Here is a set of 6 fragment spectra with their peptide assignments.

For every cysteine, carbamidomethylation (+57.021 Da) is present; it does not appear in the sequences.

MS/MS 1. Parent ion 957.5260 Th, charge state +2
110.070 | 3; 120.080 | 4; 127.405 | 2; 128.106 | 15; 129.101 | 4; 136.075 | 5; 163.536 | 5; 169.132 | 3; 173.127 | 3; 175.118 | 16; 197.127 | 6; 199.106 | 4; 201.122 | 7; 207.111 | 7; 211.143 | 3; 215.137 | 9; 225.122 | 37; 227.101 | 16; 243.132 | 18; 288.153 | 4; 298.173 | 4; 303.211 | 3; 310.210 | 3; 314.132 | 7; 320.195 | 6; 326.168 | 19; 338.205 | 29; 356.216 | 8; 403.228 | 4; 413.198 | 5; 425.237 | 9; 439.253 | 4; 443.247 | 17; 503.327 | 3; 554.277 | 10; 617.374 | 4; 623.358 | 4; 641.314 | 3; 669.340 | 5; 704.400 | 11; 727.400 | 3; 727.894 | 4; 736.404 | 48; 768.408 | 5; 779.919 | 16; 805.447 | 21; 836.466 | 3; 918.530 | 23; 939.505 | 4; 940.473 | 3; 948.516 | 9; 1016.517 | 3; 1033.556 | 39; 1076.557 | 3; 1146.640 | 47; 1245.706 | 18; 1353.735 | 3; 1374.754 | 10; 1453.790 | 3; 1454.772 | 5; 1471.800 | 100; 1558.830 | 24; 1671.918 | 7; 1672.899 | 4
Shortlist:
  ELLSPYSPVLKFFM(ox)VK (90%)
Explained intensity: 56%; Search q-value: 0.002
Peak identities: 1471.800 is y12 | 736.404 is y12^2 | 1558.830 is y13 | 779.919 is y13^2 | 1671.918 is y14 | 836.466 is y14^2 | 243.132 is b2 | 356.216 is b3 | 443.247 is b4 | 1374.754 is b12 | 129.101 is y1-H2O | 623.358 is y5-CH4SO | 1453.790 is y12-H2O | 1454.772 is y12-NH3 | 704.400 is y12-CH4SO^2 | 727.400 is y12-H2O^2 | 727.894 is y12-NH3^2 | 225.122 is b2-H2O | 338.205 is b3-H2O | 425.237 is b4-H2O | 215.137 is a2 | 948.516 is p-H2O^2 | 169.132 is int. PV-CO | 173.127 is int. LS-CO | 197.127 is int. PV | 201.122 is int. LS | 298.173 is int. LSP | 310.210 is int. PVL | 120.080 is F immonium | 136.075 is Y immonium

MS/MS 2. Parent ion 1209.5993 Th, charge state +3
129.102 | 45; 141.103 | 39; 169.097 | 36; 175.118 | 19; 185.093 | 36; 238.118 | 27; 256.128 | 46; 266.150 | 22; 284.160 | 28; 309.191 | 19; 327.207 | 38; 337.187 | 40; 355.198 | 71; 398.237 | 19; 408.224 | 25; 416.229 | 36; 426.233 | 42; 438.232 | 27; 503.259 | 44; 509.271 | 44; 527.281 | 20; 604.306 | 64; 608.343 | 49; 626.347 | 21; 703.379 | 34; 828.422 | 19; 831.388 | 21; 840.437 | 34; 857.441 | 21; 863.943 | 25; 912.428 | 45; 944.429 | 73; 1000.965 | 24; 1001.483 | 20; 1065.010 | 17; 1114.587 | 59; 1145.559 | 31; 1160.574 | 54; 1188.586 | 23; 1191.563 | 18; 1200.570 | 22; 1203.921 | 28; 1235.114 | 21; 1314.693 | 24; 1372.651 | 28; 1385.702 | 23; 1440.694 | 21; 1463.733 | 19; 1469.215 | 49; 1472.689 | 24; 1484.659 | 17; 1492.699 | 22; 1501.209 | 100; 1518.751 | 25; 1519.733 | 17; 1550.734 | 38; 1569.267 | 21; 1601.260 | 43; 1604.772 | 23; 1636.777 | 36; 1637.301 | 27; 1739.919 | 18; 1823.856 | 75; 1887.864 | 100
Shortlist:
  APSVATVGSICDLNLKIPEINSSDM(ox)SAHVTSPSGR (99%)
Explained intensity: 76%; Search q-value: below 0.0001
Peak identities: 175.118 is y1 | 416.229 is y4 | 503.259 is y5 | 604.306 is y6 | 703.379 is y7 | 840.437 is y8 | 1145.559 is y11 | 831.388 is y16^2 | 1887.864 is y18 | 944.429 is y18^2 | 1000.965 is y19^2 | 1065.010 is y20^2 | 1235.114 is y23^2 | 1372.651 is y25^2 | 1472.689 is y27^2 | 1501.209 is y28^2 | 1550.734 is y29^2 | 1601.260 is y30^2 | 1636.777 is y31^2 | 169.097 is b2 | 256.128 is b3 | 355.198 is b4 | 426.233 is b5 | 527.281 is b6 | 626.347 is b7 | 1739.919 is b17 | 1484.659 is y15-CH4SO | 1823.856 is y18-CH4SO | 912.428 is y18-CH4SO^2 | 1463.733 is y27-H2O^2 | 1469.215 is y28-CH4SO^2 | 1492.699 is y28-NH3^2 | 1518.751 is y29-CH4SO^2 | 1569.267 is y30-CH4SO^2 | 238.118 is b3-H2O | 337.187 is b4-H2O | 408.224 is b5-H2O | 509.271 is b6-H2O | 608.343 is b7-H2O | 141.103 is a2 | 398.237 is a5 | 1203.921 is p-NH3^3 | 185.093 is int. PS | 266.150 is int. PSV-H2O | 284.160 is int. PSV

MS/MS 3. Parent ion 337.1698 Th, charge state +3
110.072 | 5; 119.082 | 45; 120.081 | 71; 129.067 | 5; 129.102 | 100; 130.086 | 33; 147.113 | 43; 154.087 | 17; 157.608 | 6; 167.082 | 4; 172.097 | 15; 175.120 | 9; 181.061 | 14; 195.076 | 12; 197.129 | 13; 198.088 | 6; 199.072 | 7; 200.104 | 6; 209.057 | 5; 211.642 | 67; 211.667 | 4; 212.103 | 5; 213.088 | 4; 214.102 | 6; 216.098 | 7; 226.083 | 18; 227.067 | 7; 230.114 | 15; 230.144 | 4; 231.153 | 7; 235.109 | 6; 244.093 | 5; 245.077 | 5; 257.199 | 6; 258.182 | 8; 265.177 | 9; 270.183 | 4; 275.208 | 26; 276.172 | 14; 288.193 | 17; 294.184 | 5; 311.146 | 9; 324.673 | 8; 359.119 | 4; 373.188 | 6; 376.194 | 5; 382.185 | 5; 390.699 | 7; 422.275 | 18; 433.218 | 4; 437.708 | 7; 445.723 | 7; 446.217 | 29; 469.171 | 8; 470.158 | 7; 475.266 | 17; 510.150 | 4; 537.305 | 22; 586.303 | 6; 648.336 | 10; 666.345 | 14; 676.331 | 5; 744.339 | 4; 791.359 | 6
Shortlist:
  TQNEDFKK (99%)
Explained intensity: 63%; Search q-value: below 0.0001
Peak identities: 147.113 is y1 | 275.208 is y2 | 422.275 is y3 | 211.642 is y3^2 | 537.305 is y4 | 666.345 is y5 | 390.699 is y6^2 | 230.114 is b2 | 129.102 is y1-H2O | 130.086 is y1-NH3 | 257.199 is y2-H2O | 258.182 is y2-NH3 | 648.336 is y5-H2O | 324.673 is y5-H2O^2 | 382.185 is y6-NH3^2 | 445.723 is y7-H2O^2 | 446.217 is y7-NH3^2 | 212.103 is b2-H2O | 213.088 is b2-NH3 | 216.098 is int. NE-CO | 226.083 is int. NE-H2O | 227.067 is int. ED-H2O | 244.093 is int. NE | 245.077 is int. ED | 276.172 is int. FK | 359.119 is int. NED | 120.081 is F immonium

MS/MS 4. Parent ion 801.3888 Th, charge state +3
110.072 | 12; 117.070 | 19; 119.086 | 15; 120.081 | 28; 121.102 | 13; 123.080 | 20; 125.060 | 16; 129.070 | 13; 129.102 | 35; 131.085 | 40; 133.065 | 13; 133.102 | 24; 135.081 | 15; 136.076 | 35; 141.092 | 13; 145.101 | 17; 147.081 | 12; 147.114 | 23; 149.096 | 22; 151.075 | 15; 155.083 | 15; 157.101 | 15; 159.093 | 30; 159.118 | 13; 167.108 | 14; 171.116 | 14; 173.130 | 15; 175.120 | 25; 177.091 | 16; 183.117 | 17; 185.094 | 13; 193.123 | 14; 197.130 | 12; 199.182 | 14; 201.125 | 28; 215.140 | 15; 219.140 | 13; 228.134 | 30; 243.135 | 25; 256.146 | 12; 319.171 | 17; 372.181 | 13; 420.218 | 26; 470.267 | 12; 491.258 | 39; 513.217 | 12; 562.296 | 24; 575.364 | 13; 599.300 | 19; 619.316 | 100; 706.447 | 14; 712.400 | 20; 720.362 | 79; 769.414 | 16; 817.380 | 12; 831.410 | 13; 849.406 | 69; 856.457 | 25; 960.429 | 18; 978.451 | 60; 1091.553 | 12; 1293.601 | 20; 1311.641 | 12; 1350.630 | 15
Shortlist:
  AGVLEELGPWGDSLEETGAATGSR (99%)
Explained intensity: 55%; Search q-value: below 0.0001
Peak identities: 175.120 is y1 | 319.171 is y3 | 420.218 is y4 | 491.258 is y5 | 562.296 is y6 | 619.316 is y7 | 720.362 is y8 | 849.406 is y9 | 978.451 is y10 | 1091.553 is y11 | 1293.601 is y13 | 1350.630 is y14 | 817.380 is y16^2 | 228.134 is b3 | 470.267 is b5 | 599.300 is b6 | 712.400 is b7 | 769.414 is b8 | 1311.641 is b13 | 831.410 is y9-H2O | 960.429 is y10-H2O | 155.083 is int. GP | 173.130 is int. SL-CO | 201.125 is int. SL | 215.140 is int. LE-CO | 243.135 is int. LE | 372.181 is int. LEE | 159.093 is W immonium

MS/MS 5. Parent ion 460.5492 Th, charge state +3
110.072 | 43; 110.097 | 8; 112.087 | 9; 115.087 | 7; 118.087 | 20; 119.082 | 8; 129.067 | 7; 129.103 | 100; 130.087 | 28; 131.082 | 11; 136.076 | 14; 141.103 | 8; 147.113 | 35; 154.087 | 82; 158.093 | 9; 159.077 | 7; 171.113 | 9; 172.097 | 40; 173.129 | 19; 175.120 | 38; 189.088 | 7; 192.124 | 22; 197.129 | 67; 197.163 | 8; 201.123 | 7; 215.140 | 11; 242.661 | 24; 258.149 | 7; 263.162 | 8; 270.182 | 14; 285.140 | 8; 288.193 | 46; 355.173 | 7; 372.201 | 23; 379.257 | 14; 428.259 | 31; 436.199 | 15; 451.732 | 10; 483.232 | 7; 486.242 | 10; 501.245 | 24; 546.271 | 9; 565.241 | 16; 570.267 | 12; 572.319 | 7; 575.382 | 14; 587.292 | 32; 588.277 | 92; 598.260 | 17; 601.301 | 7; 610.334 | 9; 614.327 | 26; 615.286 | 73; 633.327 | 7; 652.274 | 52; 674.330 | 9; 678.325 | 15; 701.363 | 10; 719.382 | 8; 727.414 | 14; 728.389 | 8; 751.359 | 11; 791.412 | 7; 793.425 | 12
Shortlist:
  NTRNEISEM(ox)NR (99%)
Explained intensity: 32%; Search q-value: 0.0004
Peak identities: 175.120 is y1 | 436.199 is y3 | 565.241 is y4 | 652.274 is y5 | 372.201 is b3 | 486.242 is b4 | 615.286 is b5 | 158.093 is y1-NH3 | 501.245 is y4-CH4SO | 588.277 is y5-CH4SO | 701.363 is y6-CH4SO | 355.173 is b3-NH3 | 598.260 is b5-NH3 | 587.292 is a5 | 112.087 is R-NH3 immonium

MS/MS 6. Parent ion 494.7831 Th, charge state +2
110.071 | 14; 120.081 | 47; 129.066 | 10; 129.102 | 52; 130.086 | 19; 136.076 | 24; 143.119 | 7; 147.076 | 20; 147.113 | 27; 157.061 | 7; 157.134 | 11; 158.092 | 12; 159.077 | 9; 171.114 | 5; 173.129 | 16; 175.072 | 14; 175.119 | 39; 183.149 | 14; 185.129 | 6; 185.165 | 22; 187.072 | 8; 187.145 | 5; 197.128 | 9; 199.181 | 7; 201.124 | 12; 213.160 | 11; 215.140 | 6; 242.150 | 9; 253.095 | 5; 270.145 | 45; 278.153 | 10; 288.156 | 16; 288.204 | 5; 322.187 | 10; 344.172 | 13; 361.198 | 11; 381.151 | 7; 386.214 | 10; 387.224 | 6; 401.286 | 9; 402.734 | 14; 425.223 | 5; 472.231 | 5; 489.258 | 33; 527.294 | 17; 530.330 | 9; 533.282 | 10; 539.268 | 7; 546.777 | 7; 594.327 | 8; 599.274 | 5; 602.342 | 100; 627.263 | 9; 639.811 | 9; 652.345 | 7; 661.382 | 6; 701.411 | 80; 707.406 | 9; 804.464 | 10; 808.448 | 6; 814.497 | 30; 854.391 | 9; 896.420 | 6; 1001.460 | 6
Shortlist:
  SSLVIQWR (99%)
Explained intensity: 52%; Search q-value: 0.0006
Peak identities: 175.119 is y1 | 361.198 is y2 | 489.258 is y3 | 602.342 is y4 | 701.411 is y5 | 814.497 is y6 | 175.072 is b2 | 288.156 is b3 | 387.224 is b4 | 158.092 is y1-NH3 | 344.172 is y2-NH3 | 472.231 is y3-NH3 | 157.061 is b2-H2O | 270.145 is b3-H2O | 147.076 is a2 | 173.129 is int. SL-CO | 185.165 is int. LV-CO | 201.124 is int. SL | 213.160 is int. LV | 242.150 is int. IQ | 527.294 is int. VIQW

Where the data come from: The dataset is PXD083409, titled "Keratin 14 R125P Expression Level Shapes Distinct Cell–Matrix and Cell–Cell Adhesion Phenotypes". Sample: Homo sapiens. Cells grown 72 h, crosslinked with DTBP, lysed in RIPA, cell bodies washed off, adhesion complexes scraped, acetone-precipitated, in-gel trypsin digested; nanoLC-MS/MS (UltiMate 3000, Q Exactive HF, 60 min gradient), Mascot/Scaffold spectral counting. Digestion enzyme: trypsin. Acquisition instrument: Q Exactive HF.